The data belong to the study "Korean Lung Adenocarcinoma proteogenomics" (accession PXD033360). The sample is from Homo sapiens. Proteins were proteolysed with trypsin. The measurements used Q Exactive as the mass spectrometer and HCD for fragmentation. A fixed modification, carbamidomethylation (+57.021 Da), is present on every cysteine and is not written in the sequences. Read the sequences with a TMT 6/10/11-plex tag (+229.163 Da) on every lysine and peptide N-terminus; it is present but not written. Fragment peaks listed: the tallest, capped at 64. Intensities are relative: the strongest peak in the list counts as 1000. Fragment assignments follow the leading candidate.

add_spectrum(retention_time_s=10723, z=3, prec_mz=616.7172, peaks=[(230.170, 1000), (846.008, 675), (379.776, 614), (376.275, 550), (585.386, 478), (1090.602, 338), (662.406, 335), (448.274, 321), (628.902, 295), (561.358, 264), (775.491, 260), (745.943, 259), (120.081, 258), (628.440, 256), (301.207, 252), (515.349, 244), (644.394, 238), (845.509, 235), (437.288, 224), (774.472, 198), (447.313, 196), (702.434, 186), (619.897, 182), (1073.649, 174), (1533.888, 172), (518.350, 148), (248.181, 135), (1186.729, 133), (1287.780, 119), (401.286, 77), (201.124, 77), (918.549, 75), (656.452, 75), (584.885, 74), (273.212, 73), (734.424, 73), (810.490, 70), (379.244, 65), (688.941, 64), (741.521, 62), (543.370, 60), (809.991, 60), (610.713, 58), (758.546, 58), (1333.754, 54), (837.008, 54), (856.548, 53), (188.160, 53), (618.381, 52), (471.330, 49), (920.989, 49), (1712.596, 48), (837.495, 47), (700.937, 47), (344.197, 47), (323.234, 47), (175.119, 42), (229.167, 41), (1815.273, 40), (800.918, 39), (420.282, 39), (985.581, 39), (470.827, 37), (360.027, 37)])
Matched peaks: 376.28 -> y1 +K; 323.23 -> y3^2 +LR; 758.55 -> y4 +I; 379.78 -> y4^2; 437.29 -> y5^2 +D; 1073.65 -> y7 +AE; 1186.73 -> y8 +L; 1287.78 -> y9 +T; 644.39 -> y9^2; 700.94 -> y10^2 +L; 774.47 -> y11^2 +F; 301.21 -> b1 +A; 448.27 -> b2 +F; 561.36 -> b3 +L; 662.41 -> b4 +T; 775.49 -> b5 +L; 1090.60 -> b8 +AED; 515.35 -> y2-NH3; 741.52 -> y4-NH3; 856.55 -> y5-NH3; 985.58 -> y6-NH3; 273.21 -> a1; 420.28 -> a2; 610.71 -> precursor-H2O^3; 120.08 -> immonium F; 230.17 -> tag ion
Proposed peptides:
1. AFLTLAEDILRK 99%
Modified residues: only the fixed ones
Molecular formula: C80[13C]8H148N18[15N]2O22
Theoretical neutral mass: 1847.1286 Da
Mass error: +0.6 ppm
Intensity explained: 56%
From protein: Ras-related protein Rab-10 (RAB10, P61026)
Protein's organism: Homo sapiens